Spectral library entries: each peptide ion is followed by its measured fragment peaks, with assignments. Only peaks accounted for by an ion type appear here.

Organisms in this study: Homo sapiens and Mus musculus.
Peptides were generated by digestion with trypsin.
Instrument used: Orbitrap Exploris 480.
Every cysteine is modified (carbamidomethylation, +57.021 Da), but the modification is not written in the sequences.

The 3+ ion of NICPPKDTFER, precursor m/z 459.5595
120.081	100	Imm-F
133.043	30	Imm-C(cam)
175.119	80	y(1)
200.139	55	a(2)
211.107	13	b(2)-NH3
228.134	14	b(2)
304.161	9	y(2)
446.729	37	y(7)^2+
495.256	62	y(8)^2+
552.277	29	y(4)
566.763	8	y(9)-NH3^2+
575.273	9	y(9)^2+
667.305	32	y(5)
795.399	21	y(6)
874.445	3	y(7)-H2O
892.451	59	y(7)
989.503	13	y(8)
Reliability: 99%

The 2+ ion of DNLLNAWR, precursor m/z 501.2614
159.091	17	Imm-W
175.119	61	y(1)
202.082	18	a(2)
212.066	15	b(2)-H2O
213.050	17	b(2)-NH3
230.077	100	b(2)
343.161	10	b(3)
344.171	12	y(2)-NH3
361.198	9	y(2)
432.235	19	y(3)
529.252	12	y(4)-NH3
546.278	71	y(4)
642.334	5	y(5)-NH3
659.362	76	y(5)
772.446	26	y(6)
Reliability: 99%